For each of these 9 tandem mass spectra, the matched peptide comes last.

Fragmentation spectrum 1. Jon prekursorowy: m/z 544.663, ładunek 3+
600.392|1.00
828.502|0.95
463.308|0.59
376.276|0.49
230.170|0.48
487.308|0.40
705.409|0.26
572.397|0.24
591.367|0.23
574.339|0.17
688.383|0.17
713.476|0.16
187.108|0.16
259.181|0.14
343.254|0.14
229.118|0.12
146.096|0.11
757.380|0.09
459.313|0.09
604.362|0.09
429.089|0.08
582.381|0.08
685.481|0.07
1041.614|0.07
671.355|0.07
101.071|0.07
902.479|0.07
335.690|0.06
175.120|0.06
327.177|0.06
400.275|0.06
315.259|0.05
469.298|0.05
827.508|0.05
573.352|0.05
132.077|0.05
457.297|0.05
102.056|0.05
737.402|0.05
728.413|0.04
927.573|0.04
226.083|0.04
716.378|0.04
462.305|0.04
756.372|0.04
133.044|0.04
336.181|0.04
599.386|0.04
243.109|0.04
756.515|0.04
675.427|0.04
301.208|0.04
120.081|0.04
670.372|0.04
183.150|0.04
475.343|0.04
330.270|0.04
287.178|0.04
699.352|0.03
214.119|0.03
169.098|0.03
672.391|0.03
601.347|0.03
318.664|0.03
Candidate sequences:
1. (tmt)-IGSLIDVNQSK(tmt) (confidence 99%)
Bond coverage: 10 of 10
Residues the ladder does not order: none
Ion assignments:
101.071 → Q immonium
214.119 → int. VN
229.118 → int. ID
230.170 → whole tag
243.109 → int. NQ
287.178 → y3-H2O++
315.259 → a1+
343.254 → b1+
376.276 → y1+
400.275 → b2+
459.313 → a3+
463.308 → y2+
469.298 → b3-H2O+
487.308 → b3+
572.397 → a4+
573.352 → y3-H2O+
574.339 → y3-NH3+
582.381 → b4-H2O+
591.367 → y3+
600.392 → b4+
685.481 → a5+
688.383 → y4-NH3+
705.409 → y4+
713.476 → b5+
828.502 → b6+
902.479 → y6-NH3+
927.573 → b7+
1041.614 → b8+

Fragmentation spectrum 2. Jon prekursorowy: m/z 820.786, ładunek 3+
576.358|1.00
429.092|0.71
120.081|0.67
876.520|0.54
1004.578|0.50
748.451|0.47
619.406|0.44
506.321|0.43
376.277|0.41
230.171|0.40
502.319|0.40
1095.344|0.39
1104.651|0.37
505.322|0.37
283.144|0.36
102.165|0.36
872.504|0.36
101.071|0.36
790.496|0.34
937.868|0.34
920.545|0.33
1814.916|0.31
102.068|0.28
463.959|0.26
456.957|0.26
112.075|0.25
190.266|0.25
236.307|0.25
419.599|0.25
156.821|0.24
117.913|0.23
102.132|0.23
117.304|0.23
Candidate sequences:
1. (tmt)-LYLEQQVQFYETIAEK(tmt) (confidence 99%)
Bond coverage: 9 of 15
Residues the ladder does not order: L1-Y2, V7-E11, T12-I13
Ion assignments:
101.071 → Q immonium
120.081 → F immonium
230.171 → whole tag
376.277 → y1+
505.322 → y2+
506.321 → b2+
576.358 → y3+
619.406 → b3+
748.451 → b4+
790.496 → y5+
876.520 → b5+
1004.578 → b6+

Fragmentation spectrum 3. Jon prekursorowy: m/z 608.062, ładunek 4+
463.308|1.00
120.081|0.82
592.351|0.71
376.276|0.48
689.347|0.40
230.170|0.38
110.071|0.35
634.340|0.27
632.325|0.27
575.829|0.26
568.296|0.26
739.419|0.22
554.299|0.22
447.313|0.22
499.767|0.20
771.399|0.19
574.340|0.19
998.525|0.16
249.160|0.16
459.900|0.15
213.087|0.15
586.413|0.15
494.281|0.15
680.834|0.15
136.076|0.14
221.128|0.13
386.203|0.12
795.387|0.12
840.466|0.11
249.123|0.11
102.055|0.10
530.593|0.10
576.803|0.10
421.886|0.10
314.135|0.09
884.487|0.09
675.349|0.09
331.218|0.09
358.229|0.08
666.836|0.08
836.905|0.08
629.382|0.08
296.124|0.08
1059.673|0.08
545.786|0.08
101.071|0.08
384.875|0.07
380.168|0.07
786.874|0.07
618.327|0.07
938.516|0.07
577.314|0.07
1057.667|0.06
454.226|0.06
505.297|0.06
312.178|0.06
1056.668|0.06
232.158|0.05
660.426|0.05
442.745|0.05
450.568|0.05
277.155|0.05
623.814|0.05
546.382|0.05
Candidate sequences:
1. (tmt)-QFEHLNHQNPDTFESK(tmt) (confidence 99%)
Bond coverage: 14 of 15
Residues the ladder does not order: P10-D11
Ion assignments:
101.071 → Q immonium
102.055 → E immonium
110.071 → H immonium
120.081 → F immonium
213.087 → int. PD
221.128 → int. TF-CO
230.170 → whole tag
232.158 → y2++
249.123 → int. TF
296.124 → int. PDT-H2O
314.135 → int. PDT
358.229 → b1+
376.276 → y1+
380.168 → int. NHQ
386.203 → b4++
421.886 → b8+++
442.745 → b5++
459.900 → b9+++
463.308 → y2+
499.767 → b6++
505.297 → b2+
530.593 → b11+++
568.296 → b7++
574.340 → y3-H2O+
592.351 → y3+
623.814 → b8-NH3++
632.325 → b8++
634.340 → b3+
680.834 → b9-NH3++
689.347 → b9++
739.419 → y4+
771.399 → b4+
786.874 → b11-NH3++
795.387 → b11++
836.905 → b12-H2O++
840.466 → y5+
884.487 → b5+
998.525 → b6+

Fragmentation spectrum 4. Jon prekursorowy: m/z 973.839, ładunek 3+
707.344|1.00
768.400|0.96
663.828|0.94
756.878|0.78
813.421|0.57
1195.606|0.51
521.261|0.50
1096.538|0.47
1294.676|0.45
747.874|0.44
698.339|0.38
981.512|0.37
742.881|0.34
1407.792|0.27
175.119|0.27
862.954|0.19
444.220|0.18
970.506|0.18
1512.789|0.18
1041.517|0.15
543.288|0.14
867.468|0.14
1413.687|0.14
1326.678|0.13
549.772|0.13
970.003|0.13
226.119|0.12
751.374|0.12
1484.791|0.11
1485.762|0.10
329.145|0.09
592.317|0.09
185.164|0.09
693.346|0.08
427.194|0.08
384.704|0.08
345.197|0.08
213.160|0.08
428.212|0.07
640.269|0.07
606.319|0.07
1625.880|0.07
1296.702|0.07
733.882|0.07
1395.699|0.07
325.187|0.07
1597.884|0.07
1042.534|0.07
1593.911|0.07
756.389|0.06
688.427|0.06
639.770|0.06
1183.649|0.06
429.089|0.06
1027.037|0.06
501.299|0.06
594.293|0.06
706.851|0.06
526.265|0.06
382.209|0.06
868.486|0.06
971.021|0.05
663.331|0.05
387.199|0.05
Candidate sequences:
1. (tmt)-DRPQEADGIDSVIVVDNVPQVGPDR (confidence 99%)
Bond coverage: 18 of 24
Residues the ladder does not order: P3-D7, P19-Q20, P23-D24
Ion assignments:
175.119 → y1+
185.164 → int. VI-CO
213.160 → int. VI
226.119 → int. PQ
325.187 → int. VPQ
329.145 → int. QEA
345.197 → b1+
382.209 → int. PQVG
384.704 → y7++
387.199 → y3+
427.194 → y4-NH3+
428.212 → int. VVDN
444.220 → y4+
501.299 → b2+
521.261 → b7++
526.265 → y5-NH3+
543.288 → y5+
549.772 → b8++
606.319 → b9++
663.828 → b10++
698.339 → b11-H2O++
707.344 → b11++
747.874 → b12-H2O++
751.374 → y7-NH3+
756.878 → b12++
768.400 → y7+
813.421 → b13++
862.954 → b14++
867.468 → y8+
970.003 → b16++
970.506 → b16++ 13C
981.512 → y9+
1041.517 → b7+
1096.538 → y10+
1195.606 → y11+
1294.676 → y12+
1413.687 → b11+

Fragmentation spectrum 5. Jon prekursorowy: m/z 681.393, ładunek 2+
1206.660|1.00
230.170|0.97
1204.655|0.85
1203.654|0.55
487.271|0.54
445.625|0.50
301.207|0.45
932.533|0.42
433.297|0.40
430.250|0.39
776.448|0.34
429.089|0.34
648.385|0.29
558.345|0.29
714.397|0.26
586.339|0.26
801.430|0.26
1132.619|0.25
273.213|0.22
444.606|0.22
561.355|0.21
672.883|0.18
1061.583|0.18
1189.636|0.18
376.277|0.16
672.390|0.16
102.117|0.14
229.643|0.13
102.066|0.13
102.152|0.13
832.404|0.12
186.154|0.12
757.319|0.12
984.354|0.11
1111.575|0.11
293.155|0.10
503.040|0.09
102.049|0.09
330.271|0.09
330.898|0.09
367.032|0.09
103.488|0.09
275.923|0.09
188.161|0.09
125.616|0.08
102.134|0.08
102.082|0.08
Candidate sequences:
1. (tmt)-AEGVQSQGK(tmt) (confidence 99%)
Bond coverage: 8 of 8
Residues the ladder does not order: none
Ion assignments:
230.170 → whole tag
273.213 → a1+
301.207 → b1+
376.277 → y1+
430.250 → b2+
433.297 → y2+
487.271 → b3+
558.345 → a4+
561.355 → y3+
586.339 → b4+
648.385 → y4+
672.390 → prec-H2O++
672.883 → prec-NH3++
714.397 → b5+
776.448 → y5+
801.430 → b6+
932.533 → y7+
1061.583 → y8+

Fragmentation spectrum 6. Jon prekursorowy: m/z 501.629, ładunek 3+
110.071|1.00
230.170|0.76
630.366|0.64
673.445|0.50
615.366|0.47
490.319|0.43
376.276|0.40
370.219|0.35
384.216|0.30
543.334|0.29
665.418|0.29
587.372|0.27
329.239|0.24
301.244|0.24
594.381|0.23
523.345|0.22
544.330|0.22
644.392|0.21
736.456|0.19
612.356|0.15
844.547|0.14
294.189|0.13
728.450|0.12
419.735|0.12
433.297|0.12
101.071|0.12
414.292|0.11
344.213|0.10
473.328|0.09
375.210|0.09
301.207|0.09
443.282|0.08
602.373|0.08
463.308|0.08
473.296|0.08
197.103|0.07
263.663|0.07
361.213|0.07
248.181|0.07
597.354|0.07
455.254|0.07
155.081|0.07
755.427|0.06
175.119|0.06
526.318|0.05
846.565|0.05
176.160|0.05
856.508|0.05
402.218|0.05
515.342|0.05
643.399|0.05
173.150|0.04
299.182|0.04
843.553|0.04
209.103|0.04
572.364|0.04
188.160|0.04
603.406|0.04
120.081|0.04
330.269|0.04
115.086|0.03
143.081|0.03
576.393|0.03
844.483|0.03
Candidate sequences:
1. (tmt)-ALESHAAAFK(tmt) (confidence 99%)
Bond coverage: 9 of 9
Residues the ladder does not order: none
Ion assignments:
110.071 → H immonium
115.086 → int. AA-CO
120.081 → F immonium
143.081 → int. AA
209.103 → int. HA
230.170 → whole tag
301.207 → b1+
375.210 → b5-H2O++
376.276 → y1+
384.216 → b5++
414.292 → b2+
419.735 → b6++
455.254 → b7++
515.342 → a3+
523.345 → y2+
543.334 → b3+
594.381 → y3+
602.373 → a4+
612.356 → b4-H2O+
630.366 → b4+
665.418 → y4+
736.456 → y5+

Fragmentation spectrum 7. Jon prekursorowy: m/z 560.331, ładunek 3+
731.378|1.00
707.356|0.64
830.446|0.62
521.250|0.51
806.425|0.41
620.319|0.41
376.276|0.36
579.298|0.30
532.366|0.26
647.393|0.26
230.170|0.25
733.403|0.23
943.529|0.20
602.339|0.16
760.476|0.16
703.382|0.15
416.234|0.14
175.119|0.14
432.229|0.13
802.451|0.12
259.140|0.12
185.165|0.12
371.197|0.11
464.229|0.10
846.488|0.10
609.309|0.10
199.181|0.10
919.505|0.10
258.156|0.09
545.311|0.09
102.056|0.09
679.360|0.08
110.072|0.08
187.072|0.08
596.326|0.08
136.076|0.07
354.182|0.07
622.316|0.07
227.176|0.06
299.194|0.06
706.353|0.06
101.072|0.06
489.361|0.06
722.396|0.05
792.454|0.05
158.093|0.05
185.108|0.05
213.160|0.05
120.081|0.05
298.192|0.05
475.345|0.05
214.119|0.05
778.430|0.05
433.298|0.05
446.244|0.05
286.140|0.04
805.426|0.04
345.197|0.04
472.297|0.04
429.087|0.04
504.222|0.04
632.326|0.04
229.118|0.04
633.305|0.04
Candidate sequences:
1. (tmt)-DAYQVILDGVK(tmt) (confidence 99%)
Bond coverage: 10 of 10
Residues the ladder does not order: none
Ion assignments:
101.072 → Q immonium
136.076 → Y immonium
230.170 → whole tag
286.140 → int. LDG
345.197 → b1+
376.276 → y1+
416.234 → b2+
475.345 → y2+
532.366 → y3+
579.298 → b3+
647.393 → y4+
679.360 → a4+
707.356 → b4+
760.476 → y5+
778.430 → a5+
806.425 → b5+
919.505 → b6+

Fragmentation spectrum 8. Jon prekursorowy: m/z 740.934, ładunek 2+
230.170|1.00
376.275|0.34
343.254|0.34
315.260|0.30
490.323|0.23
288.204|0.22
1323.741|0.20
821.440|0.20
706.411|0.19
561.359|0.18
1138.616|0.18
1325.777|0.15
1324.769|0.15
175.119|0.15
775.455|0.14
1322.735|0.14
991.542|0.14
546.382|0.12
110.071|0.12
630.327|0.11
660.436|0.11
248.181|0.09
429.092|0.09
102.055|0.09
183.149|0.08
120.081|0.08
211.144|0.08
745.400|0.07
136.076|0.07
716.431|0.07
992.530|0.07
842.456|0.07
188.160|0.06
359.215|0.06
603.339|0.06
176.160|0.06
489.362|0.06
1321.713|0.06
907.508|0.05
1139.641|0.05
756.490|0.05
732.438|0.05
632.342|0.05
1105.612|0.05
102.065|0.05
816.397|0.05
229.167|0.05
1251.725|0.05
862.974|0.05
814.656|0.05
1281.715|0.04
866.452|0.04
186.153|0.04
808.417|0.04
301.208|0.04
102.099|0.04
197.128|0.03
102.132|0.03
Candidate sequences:
1. (tmt)-IFAVDC(cam)GLK(tmt) (confidence 99%)
Bond coverage: 8 of 8
Residues the ladder does not order: none
Ion assignments:
120.081 → F immonium
230.170 → whole tag
315.260 → a1+
343.254 → b1+
376.275 → y1+
489.362 → y2+
490.323 → b2+
546.382 → y3+
561.359 → b3+
660.436 → b4+
706.411 → y4+
775.455 → b5+
821.440 → y5+
991.542 → y7+
1138.616 → y8+

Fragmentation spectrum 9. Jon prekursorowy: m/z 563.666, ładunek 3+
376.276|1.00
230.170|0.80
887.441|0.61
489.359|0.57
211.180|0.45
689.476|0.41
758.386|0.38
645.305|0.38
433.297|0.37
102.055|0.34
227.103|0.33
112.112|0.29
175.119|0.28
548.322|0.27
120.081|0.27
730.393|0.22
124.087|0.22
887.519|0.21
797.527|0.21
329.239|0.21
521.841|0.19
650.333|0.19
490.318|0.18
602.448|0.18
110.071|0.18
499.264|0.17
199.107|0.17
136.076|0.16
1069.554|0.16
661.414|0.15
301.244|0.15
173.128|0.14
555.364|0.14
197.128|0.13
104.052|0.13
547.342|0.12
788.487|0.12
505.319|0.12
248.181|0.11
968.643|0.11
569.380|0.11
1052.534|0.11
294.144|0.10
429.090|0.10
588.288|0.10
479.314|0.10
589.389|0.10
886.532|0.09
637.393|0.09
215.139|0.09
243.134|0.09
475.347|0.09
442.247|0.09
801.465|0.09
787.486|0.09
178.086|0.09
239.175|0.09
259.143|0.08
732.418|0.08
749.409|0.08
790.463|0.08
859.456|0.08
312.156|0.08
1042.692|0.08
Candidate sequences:
1. (tmt)-ENDGLEISLIK(tmt) (confidence 99%)
Bond coverage: 8 of 10
Residues the ladder does not order: E1-D3
Ion assignments:
102.055 → E immonium
230.170 → whole tag
376.276 → y1+
489.359 → y2+
588.288 → b3+
602.448 → y3+
645.305 → b4+
689.476 → y4+
730.393 → a5+
758.386 → b5+
887.441 → b6+

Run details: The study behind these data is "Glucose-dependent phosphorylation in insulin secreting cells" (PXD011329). Sample species: Rattus norvegicus. The study asks how glucose stimulation changes protein phosphorylation and kinase activity over time in insulin-secreting rat beta-cells. INS-1E cells were exposed to high glucose (16.7 mM) or kept at low glucose (2.5 mM) for 5, 30 and 60 min. Samples were TMT10plex-multiplexed, so each run holds several conditions, and both phospho-enriched and non-enriched fractions were analysed. The protein sample was treated with trypsin for digestion. Recorded on LTQ Orbitrap Elite.